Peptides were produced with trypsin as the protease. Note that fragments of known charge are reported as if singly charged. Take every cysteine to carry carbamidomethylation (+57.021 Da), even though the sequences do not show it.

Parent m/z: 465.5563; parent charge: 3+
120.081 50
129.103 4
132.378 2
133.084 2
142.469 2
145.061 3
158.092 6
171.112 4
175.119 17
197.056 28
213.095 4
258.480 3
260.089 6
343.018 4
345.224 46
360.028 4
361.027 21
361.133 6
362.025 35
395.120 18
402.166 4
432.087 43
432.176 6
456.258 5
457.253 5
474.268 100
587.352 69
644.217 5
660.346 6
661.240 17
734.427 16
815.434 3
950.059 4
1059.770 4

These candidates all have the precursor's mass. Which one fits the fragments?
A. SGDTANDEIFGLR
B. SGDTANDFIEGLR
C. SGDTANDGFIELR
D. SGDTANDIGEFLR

Pick B, SGDTANDFIEGLR. Count the b and y ions that match: 8 for A, 10 for B, 7 for C and 7 for D.

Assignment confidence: 0.99
Explained peaks: imm(F) 120.081 | b2+ 145.061 | y1-NH3+ 158.092 | internal GL 171.112 | y1+ 175.119 | b3+ 260.089 | y3+ 345.224 | b4+ 361.133 | internal DTAN 402.166 | b5+ 432.176 | y4-H2O+ 456.258 | y4+ 474.268 | y5+ 587.352 | b7-NH3+ 644.217 | b7+ 661.240 | y6+ 734.427